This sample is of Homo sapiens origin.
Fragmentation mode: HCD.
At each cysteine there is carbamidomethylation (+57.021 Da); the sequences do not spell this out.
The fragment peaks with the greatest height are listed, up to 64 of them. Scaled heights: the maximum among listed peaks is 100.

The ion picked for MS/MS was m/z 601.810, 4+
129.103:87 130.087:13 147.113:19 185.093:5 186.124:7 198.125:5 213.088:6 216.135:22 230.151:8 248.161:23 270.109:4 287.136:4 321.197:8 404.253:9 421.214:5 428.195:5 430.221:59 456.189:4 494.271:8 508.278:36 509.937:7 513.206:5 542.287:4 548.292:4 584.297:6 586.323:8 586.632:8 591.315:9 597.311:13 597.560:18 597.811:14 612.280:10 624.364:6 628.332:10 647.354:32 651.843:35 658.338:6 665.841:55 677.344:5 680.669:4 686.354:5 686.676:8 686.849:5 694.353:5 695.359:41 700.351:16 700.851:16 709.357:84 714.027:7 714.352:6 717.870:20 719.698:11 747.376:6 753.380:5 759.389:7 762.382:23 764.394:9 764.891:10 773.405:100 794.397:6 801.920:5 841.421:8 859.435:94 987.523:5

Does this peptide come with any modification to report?
None to report.

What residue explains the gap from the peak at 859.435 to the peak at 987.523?
Gap 128.088: lysine (K), residue mass 128.095.

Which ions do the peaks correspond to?
129.103	y1-H2O
130.087	y1-NH3
147.113	y1
185.093	internal PS
198.125	internal SK-H2O
213.088	internal PD
216.135	internal SK
230.151	y2-H2O
248.161	y2
270.109	internal PDG
321.197	b6++
404.253	y4
421.214	y8-H2O++
430.221	y8++
456.189	internal PDGW
494.271	y9++
508.278	b9++
548.292	b15+++
586.632	b16+++
591.315	b11-H2O++
597.311	p-H2O++++
597.560	p-NH3++++
597.811	p-NH3++++ iso1
612.280	internal PDGWGV
624.364	b6-NH3
647.354	y6
665.841	b12++
686.676	b19+++
700.351	b13-H2O++
700.851	b13-H2O++ iso1
709.357	b13++
719.698	b20+++
753.380	b21+++
762.382	y7
764.394	b14-H2O++
764.891	b14-NH3++
773.405	b14++
841.421	y8-H2O
859.435	y8
987.523	y9

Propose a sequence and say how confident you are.
RIASGRPYNPSMSKPDGWGVTK
Probability correct: 90%

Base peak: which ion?
m/z 773.405 is identified as b14++, representing the first 14 residues (RIASGRPYNPSMSK), charge 2+.